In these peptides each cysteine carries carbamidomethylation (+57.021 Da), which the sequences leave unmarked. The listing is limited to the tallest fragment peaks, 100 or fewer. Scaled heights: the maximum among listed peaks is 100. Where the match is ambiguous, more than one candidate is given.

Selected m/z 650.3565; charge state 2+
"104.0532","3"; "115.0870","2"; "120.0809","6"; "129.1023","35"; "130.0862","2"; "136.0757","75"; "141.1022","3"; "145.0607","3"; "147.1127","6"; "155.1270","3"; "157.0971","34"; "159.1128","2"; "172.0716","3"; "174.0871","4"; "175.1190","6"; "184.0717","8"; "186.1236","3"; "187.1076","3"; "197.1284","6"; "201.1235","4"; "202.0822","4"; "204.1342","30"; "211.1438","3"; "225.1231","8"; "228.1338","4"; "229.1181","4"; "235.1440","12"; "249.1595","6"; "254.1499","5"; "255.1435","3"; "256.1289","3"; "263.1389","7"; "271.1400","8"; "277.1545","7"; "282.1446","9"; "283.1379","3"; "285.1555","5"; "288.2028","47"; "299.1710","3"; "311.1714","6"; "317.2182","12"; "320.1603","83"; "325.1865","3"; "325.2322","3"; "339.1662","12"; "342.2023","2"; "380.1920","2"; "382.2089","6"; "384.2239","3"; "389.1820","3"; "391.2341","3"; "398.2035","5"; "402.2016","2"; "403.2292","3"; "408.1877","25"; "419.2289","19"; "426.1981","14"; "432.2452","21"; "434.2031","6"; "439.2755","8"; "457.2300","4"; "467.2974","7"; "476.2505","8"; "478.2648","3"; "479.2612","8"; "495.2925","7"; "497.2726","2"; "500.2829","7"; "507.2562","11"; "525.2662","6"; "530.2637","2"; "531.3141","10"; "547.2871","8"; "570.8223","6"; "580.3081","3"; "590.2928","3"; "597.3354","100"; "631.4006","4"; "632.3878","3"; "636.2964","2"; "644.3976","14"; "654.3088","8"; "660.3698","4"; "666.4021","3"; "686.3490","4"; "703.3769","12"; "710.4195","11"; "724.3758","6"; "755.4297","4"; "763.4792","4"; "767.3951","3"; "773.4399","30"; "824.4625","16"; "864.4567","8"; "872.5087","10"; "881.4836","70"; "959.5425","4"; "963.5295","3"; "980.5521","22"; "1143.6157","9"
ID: (carb)-IYVGNLPPDIR
Probability: 0.99
Mods: carbamylation on the N-terminus; Monoisotopic mass: 1298.6983 Da; Precursor error: +0.1 ppm; Intensity explained: 61%; Cleavages seen: 10 of 10; From protein: Serine/arginine-rich splicing factor 1 (SRSF1, Q07955); Location: 18-28; Taxon: Homo sapiens; Observed mass: 1298.698 Da
Peak identities:
597.3354  y5
320.1603  b2
136.0757  immonium Y
881.4836  y8
288.2028  y2
129.1023  a1
157.0971  b1
980.5521  y9
419.2289  b3
824.4625  y7
703.3769  b6
235.1440  internal YV-CO
710.4195  y6
1143.6157  y10
476.2505  b4
271.1400  internal VGN
864.4567  y8-NH3
500.2829  y4
263.1389  internal YV
434.2031  internal YVGN
175.1190  y1
382.2089  internal GNLP
285.1555  internal GNL
686.3490  b6-NH3
229.1181  internal DI
228.1338  internal NL
201.1235  internal DI-CO
299.1710  y5++
963.5295  y9-NH3
172.0716  internal GN
384.2239  internal VGNL
325.1865  internal NLP
580.3081  y5-NH3
403.2292  y3
211.1438  internal LP
391.2341  a3
590.2928  b5

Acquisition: The biological source of the sample is Homo sapiens. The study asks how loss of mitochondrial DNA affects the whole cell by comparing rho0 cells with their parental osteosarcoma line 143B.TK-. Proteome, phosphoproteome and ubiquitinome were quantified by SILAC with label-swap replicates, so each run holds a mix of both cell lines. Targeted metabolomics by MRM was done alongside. The sample: material: cells; strain: 143B.TK- and its rho0 derivative (mixed); method: SILAC labelling, Q Exactive; silac mix: rho0 cells versus parental 143B.TK- cells. Proteolysis was carried out with trypsin. The technique used to fragment the peptides was HCD.